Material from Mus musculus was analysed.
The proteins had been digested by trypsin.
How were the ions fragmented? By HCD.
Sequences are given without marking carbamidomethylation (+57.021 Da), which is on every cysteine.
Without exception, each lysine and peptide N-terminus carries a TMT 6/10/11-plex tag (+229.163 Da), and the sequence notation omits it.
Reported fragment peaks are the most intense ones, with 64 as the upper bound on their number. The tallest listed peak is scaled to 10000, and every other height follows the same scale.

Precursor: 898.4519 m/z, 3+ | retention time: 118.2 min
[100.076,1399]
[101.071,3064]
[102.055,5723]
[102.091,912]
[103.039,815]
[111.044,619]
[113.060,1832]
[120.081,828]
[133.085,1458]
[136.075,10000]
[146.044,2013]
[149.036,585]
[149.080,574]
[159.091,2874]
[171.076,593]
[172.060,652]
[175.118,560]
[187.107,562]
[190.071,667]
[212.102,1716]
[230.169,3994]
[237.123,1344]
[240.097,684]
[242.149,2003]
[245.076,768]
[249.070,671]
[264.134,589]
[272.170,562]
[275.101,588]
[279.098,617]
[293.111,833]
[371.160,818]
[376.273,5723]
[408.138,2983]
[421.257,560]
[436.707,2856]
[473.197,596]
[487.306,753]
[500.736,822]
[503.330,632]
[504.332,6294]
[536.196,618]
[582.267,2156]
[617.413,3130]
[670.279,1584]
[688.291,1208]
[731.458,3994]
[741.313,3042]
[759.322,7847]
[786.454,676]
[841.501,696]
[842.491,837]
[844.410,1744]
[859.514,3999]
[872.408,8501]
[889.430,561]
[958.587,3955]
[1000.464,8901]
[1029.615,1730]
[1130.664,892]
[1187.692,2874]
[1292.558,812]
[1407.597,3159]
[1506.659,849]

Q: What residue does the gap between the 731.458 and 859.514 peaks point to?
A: Measured gap 128.056 versus residue mass 128.059: a match to glutamine (Q).

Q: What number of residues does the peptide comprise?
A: 20 amino acid residues.

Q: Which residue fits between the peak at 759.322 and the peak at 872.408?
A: Difference 113.086, in line with leucine or isoleucine (L/I) (residue mass 113.084).

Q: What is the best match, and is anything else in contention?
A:
1) Y(ph)AGSALQYEDVGTAVQNLQK | 99%

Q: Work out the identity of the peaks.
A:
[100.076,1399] [?]
[101.071,3064] [Imm-Q]
[102.055,5723] [Imm-E]
[102.091,912] [?]
[103.039,815] [?]
[111.044,619] [?]
[113.060,1832] [?]
[120.081,828] [?]
[133.085,1458] [?]
[136.075,10000] [Imm-Y]
[146.044,2013] [?]
[149.036,585] [?]
[149.080,574] [?]
[159.091,2874] [?]
[171.076,593] [?]
[172.060,652] [?]
[175.118,560] [?]
[187.107,562] [?]
[190.071,667] [?]
[212.102,1716] [?]
[230.169,3994] [whole tag]
[237.123,1344] [?]
[240.097,684] [?]
[242.149,2003] [internal-LQ]
[245.076,768] [internal-ED]
[249.070,671] [?]
[264.134,589] [?]
[272.170,562] [?]
[275.101,588] [internal-YE-H2O]
[279.098,617] [?]
[293.111,833] [internal-YE]
[371.160,818] [?]
[376.273,5723] [y1]
[408.138,2983] [internal-YED]
[421.257,560] [?]
[436.707,2856] [?]
[473.197,596] [b1]
[487.306,753] [y2-NH3]
[500.736,822] [?]
[503.330,632] [?]
[504.332,6294] [y2]
[536.196,618] [internal-QYED]
[582.267,2156] [?]
[617.413,3130] [y3]
[670.279,1584] [b4-H2O]
[688.291,1208] [b4]
[731.458,3994] [y4]
[741.313,3042] [b5-H2O]
[759.322,7847] [b5]
[786.454,676] [?]
[841.501,696] [?]
[842.491,837] [y5-NH3]
[844.410,1744] [a6]
[859.514,3999] [y5]
[872.408,8501] [b6]
[889.430,561] [?]
[958.587,3955] [y6]
[1000.464,8901] [b7]
[1029.615,1730] [y7]
[1130.664,892] [y8]
[1187.692,2874] [y9]
[1292.558,812] [b9]
[1407.597,3159] [b10]
[1506.659,849] [b11]

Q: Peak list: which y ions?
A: y1, y2, y3, y4, y5, y6, y7, y8 and y9.

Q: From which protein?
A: Vacuolar protein sorting-associated protein VTA1 homolog (Vta1, Q9CR26), residues 280 to 299.